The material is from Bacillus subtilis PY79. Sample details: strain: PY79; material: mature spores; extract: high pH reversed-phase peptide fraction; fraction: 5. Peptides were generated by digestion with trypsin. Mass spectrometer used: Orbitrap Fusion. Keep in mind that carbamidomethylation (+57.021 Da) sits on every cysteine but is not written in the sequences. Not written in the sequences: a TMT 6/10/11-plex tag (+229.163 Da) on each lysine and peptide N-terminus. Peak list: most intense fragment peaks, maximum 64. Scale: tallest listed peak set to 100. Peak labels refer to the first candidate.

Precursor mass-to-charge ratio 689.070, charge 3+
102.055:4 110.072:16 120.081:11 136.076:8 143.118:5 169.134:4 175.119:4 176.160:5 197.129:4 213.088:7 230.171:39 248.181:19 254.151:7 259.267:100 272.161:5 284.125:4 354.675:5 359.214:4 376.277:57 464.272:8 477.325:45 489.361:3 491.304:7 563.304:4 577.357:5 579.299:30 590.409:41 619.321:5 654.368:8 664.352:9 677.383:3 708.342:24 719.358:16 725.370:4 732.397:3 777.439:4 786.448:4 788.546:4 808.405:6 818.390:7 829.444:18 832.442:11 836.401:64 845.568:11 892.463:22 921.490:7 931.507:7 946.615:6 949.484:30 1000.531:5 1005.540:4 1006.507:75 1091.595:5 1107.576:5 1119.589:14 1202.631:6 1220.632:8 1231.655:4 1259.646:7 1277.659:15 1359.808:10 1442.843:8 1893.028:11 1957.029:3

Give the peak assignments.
[(376.277, "y_1 +K"), (477.325, "y_2 +T"), (590.409, "y_3 +L"), (788.546, "y_5 +VV"), (845.568, "y_6 +G"), (946.615, "y_7 +T"), (464.272, "b_2 +SF"), (579.299, "b_3 +N[Deamidated]"), (708.342, "b_4 +E"), (836.401, "b_5 +Q"), (949.484, "b_6 +L"), (1006.507, "b_7 +G"), (1119.589, "b_8 +L"), (1220.632, "b_9 +T"), (1277.659, "b_10 +G"), (818.390, "b_5-H2O"), (1202.631, "b_9-H2O"), (1259.646, "b_10-H2O"), (808.405, "a_5"), (921.490, "a_6"), (1091.595, "a_8"), (254.151, "int. GLT-H2O"), (272.161, "int. GLT"), (102.055, "immonium E"), (120.081, "immonium F"), (230.171, "tag ion")]

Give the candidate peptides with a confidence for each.
  SFN[Deamidated]EQLGLTGVVLTK	very strong, 99%

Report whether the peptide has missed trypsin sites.
Missed cleavages: none.